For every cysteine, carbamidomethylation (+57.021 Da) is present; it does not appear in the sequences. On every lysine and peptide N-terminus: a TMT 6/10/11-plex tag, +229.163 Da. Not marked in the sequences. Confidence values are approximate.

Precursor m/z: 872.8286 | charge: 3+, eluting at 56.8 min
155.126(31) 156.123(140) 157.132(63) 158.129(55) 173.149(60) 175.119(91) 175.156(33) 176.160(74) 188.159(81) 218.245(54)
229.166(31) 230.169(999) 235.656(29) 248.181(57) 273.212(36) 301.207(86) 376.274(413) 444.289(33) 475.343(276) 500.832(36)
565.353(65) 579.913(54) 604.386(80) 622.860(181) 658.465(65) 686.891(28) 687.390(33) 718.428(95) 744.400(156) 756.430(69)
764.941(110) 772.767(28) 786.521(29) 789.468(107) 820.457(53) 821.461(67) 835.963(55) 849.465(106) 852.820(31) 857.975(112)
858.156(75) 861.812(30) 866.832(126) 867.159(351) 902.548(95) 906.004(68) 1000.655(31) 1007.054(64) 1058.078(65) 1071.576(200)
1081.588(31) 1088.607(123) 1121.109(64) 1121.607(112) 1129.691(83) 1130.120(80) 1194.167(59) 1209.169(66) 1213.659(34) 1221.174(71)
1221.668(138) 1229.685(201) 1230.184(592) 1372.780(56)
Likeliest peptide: AKQTLENERGELANEVK (near certain, 99%)
Modified residues: only the fixed ones; Formula: C104[13C]12H197N28[15N]3O36; Theoretical neutral mass: 2615.4851 Da; Explained intensity: 64%; Bonds covered: 15 of 16; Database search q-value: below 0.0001; Observed mass: 2615.464 Da
Ions assigned:
155.126(31)[none] 156.123(140)[none] 157.132(63)[none] 158.129(55)[none] 173.149(60)[none] 175.119(91)[none] 175.156(33)[none] 176.160(74)[none] 188.159(81)[none] 218.245(54)[none]
229.166(31)[none] 230.169(999)[whole tag] 235.656(29)[none] 248.181(57)[none] 273.212(36)[a1] 301.207(86)[b1] 376.274(413)[y1] 444.289(33)[b4^2+] 475.343(276)[y2] 500.832(36)[b5^2+]
565.353(65)[b6^2+] 579.913(54)[none] 604.386(80)[y3] 622.860(181)[y9^2+] 658.465(65)[b2] 686.891(28)[b8^2+] 687.390(33)[y10^2+] 718.428(95)[y4] 744.400(156)[y11^2+] 756.430(69)[b9-17^2+]
764.941(110)[b9^2+] 772.767(28)[y16^3+] 786.521(29)[b3] 789.468(107)[y5] 820.457(53)[none] 821.461(67)[none] 835.963(55)[none] 849.465(106)[b11-17^2+] 852.820(31)[none] 857.975(112)[b11^2+]
858.156(75)[none] 861.812(30)[none] 866.832(126)[precursor-18^3+] 867.159(351)[precursor-17^3+] 902.548(95)[y6] 906.004(68)[b12-17^2+] 1000.655(31)[b5] 1007.054(64)[b14^2+] 1058.078(65)[none] 1071.576(200)[b15^2+]
1081.588(31)[none] 1088.607(123)[y8] 1121.109(64)[b16^2+] 1121.607(112)[b16^2+ isotope] 1129.691(83)[b6] 1130.120(80)[none] 1194.167(59)[none] 1209.169(66)[none] 1213.659(34)[none] 1221.174(71)[none]
1221.668(138)[none] 1229.685(201)[none] 1230.184(592)[none] 1372.780(56)[b8]

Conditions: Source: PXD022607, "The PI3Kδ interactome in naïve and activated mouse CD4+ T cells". Derived from Mus musculus. Experimental condition: material: CD4+ T cell blasts; extract: streptavidin affinity purification; mixed: p110δ-AviTag vs control pull-down, unstimulated vs TCR-stimulated. Digestion enzyme: trypsin. Setup: Q Exactive Plus, HCD.